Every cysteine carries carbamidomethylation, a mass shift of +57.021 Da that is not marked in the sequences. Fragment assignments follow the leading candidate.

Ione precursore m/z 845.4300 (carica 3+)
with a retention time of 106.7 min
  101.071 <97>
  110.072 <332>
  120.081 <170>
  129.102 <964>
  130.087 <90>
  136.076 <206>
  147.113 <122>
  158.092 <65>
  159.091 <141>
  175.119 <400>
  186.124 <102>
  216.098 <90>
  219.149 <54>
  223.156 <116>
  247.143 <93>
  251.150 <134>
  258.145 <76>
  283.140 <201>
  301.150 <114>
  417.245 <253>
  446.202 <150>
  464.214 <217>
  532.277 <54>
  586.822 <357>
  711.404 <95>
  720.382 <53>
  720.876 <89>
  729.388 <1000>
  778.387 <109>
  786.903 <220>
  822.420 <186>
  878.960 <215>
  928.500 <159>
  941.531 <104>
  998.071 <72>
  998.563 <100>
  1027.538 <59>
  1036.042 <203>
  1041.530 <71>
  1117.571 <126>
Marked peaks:
ion	m/z
y1	175.12
y3	417.25
y4	532.28
y9++	586.82
y12++	729.39
y13++	786.90
y14++	822.42
y15++	878.96
y16++	928.50
y18++	1036.04
y19++	1117.57
b3	301.15
b4	464.21
y1-NH3	158.09
y12-H2O++	720.38
y12-NH3++	720.88
y18-NH3++	1027.54
b3-H2O	283.14
b4-H2O	446.20
int(GK)	186.12
int(SQ)	216.10
imm(Q)	101.07
imm(Y)	136.08
Peptide call: DGKYSQVLAN[+0.9840]GLDNKLREDLER
Assignment confidence: 99%
Other candidates: none
Modified residues: deamidation on N10
Elemental formula: C107H176N32O39
Taxon: Homo sapiens
Stretches of unproven order: D1-K3, S5-Q6, G11-D13, N14-E18, L20-E21

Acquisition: Organism(s): Homo sapiens. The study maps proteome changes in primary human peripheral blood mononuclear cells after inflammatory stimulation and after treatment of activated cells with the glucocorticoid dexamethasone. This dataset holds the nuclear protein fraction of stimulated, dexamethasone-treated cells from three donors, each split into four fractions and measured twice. Sample conditions: material: peripheral blood mononuclear cells; treatment: inflammatory stimulation plus dexamethasone; extract: nuclear proteins; method: Q Exactive LC-MS/MS. Digestion: trypsin. Fragmentation method: HCD.